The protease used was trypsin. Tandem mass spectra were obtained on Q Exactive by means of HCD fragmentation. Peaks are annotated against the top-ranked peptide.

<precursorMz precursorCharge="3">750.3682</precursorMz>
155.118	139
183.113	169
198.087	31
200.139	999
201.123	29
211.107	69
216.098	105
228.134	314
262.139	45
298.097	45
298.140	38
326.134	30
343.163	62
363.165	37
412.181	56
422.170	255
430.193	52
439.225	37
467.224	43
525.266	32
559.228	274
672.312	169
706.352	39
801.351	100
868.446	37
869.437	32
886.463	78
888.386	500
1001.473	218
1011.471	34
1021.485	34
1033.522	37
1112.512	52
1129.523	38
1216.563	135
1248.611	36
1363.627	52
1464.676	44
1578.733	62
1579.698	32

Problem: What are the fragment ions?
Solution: 262.14 y2 +DK | 422.17 y3 +C(cam) | 559.23 y4 +H | 672.31 y5 +L | 801.35 y6 +E | 888.39 y7 +S | 1001.47 y8 +L | 1129.52 y9 +Q | 1216.56 y10 +S | 1363.63 y11 +F | 1464.68 y12 +T | 1578.73 y13 +N | 1011.47 y17++ | 228.13 b2 +NL | 343.16 b3 +D | 430.19 b4 +S | 886.46 b8 | 1033.52 b9 +F | 1248.61 b11 +SQ | 1112.51 y9-NH3 | 211.11 b2-NH3 | 326.13 b3-NH3 | 412.18 b4-H2O | 525.27 b5-H2O | 868.45 b8-H2O | 869.44 b8-NH3 | 200.14 a2 | 183.11 internal SI-H2O | 198.09 internal NT-H2O | 201.12 internal SI | 216.10 internal NT | 298.10 internal HC(cam) | 363.17 internal NTF | 467.22 internal SELH

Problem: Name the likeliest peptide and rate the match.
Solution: NLDSIKNTFSQLSELHC(cam)DK
Match probability: 99%
Lower-ranked matches: none found